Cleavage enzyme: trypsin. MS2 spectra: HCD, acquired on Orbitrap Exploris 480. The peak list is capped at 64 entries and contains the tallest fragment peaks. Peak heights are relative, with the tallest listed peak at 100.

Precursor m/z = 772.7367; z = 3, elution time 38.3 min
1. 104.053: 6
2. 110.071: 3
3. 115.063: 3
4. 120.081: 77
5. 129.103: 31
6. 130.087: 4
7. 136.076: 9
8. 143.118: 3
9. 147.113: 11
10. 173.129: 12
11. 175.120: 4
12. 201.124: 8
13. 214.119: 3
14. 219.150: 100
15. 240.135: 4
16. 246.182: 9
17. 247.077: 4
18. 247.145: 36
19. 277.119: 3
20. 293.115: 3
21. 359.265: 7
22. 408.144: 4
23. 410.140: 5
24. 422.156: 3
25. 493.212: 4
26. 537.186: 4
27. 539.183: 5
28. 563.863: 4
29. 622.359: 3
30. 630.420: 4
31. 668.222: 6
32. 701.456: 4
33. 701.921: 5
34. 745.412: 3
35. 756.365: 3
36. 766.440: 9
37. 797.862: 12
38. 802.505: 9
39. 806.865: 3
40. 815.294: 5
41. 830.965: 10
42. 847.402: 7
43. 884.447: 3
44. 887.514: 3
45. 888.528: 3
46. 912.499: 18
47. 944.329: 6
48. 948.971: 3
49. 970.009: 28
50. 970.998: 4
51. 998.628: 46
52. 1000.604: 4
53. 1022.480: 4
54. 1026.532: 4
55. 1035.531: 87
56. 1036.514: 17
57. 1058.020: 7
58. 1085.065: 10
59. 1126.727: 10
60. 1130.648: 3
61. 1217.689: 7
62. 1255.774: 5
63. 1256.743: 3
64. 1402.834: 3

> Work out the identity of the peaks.
ion	m/z
a2	219.15
y18++	1035.53
imm F	120.08
y10	998.63
b2	247.15
y1-H2O	129.10
y17++	970.01
y16++	912.50
internal VT-CO	173.13
y1	147.11
y15++	830.97
y19++	1085.07
y11	1126.73
y8	802.51
y2	246.18
y14++	766.44
imm Y	136.08
internal VT	201.12
y3	359.27
imm M	104.05
internal MDYE	539.18
y12	1255.77
y13++	701.92
internal MDY	410.14
y18-H2O++	1026.53
y1-NH3	130.09
y11++	563.86
internal MD	247.08
y6	630.42
y7	701.46
b4	493.21
internal DYE	408.14
internal DYEE	537.19
internal YEE	422.16
y13	1402.83
internal YE	293.12
internal EF	277.12

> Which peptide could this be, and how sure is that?
FVMDYEEFEKPVTAATVLVK
Conf.: 0.99

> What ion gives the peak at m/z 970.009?
That's y17++ at m/z 970.009, in other words the last 17 residues (DYEEFEKPVTAATVLVK), charge 2+.

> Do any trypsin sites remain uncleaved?
It has none.